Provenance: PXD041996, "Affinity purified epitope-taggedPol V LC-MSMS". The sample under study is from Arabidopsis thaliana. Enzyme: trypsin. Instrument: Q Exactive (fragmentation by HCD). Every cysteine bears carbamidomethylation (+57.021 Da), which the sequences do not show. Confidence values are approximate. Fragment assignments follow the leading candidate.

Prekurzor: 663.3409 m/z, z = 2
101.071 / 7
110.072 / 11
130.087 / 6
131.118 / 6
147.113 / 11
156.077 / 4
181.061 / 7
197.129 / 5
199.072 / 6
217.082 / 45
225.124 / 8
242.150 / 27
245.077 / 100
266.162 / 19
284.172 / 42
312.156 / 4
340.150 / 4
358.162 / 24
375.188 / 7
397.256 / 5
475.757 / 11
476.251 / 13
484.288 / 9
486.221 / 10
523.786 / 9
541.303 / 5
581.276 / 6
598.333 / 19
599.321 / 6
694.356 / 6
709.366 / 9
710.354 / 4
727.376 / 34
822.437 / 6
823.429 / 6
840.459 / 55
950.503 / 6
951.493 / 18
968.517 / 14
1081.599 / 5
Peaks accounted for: 147.113 y1 +K; 284.172 y2 +H; 397.256 y3 +I; 484.288 y4 +S; 598.333 y5 +N; 727.376 y6 +E; 840.459 y7 +L; 968.517 y8 +Q; 1081.599 y9 +L; 541.303 y9²⁺; 245.077 b2 +DE; 358.162 b3 +L; 486.221 b4 +Q; 130.087 y1-NH3; 266.162 y2-H2O; 709.366 y6-H2O; 710.354 y6-NH3; 823.429 y7-NH3; 950.503 y8-H2O; 951.493 y8-NH3; 475.757 y8-H2O²⁺; 476.251 y8-NH3²⁺; 340.150 b3-H2O; 581.276 b10-H2O²⁺; 217.082 a2; 242.150 internal LQ; 101.071 immonium Q; 110.072 immonium H
Leading candidate: DELQLENSIHK
Match probability: 0.99
Mods: none | Molecular formula: C56H92N16O21 | Cleavages seen: 9 of 10 | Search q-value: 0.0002 | Precursor neutral mass: 1324.667 Da | Residues the ladder does not order: D1-E2